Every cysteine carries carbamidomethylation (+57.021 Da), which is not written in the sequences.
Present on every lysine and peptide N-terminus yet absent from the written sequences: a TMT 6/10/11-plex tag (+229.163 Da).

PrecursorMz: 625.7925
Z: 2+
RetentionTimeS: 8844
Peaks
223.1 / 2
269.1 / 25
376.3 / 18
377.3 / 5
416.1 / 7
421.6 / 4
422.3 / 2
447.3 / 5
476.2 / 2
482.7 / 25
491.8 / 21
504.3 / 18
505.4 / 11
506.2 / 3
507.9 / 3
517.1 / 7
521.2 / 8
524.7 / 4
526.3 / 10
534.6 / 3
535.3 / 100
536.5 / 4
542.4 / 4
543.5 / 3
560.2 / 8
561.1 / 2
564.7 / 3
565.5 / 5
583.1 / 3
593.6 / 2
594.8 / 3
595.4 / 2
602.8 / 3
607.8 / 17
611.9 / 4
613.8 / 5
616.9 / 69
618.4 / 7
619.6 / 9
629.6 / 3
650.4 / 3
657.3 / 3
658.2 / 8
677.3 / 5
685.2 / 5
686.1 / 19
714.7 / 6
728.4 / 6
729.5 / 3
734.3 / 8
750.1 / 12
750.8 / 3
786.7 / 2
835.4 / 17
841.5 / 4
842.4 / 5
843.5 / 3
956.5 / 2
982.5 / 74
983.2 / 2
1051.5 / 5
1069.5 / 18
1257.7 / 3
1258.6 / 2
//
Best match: VM[Oxidation]EETFSY
Match confidence: high
Mods: oxidation on M2
Chemical formula: C53[13C]4H84N9[15N]O19S
Monoisotopic mass: 1249.5739 Da
Precursor error: -2.8 ppm
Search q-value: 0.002
Species: Rattus norvegicus
Peptide ends: one end was not made by the enzyme
Residues the ladder does not order: V1-M2
What each peak is: y2 = 269.1, y3 = 416.1, b2 = 476.2, precursor-H2O++ = 616.9, b4 = 734.3, b5 = 835.4, b6 = 982.5, b7-H2O = 1051.5, b7 = 1069.5

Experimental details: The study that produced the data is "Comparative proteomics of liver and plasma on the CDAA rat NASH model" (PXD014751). Sample species: Rattus norvegicus. Experimental condition: strain: Han Wistar (RjHan:WI); time: 12 weeks on diet; diet: CDAA and CSAA animals mixed in one TMT plex. Digestion of the proteins employed trypsin. Peptides were fragmented with CID and the spectra were recorded on Orbitrap Fusion Lumos. Fragment tolerance: 0.5 m/z.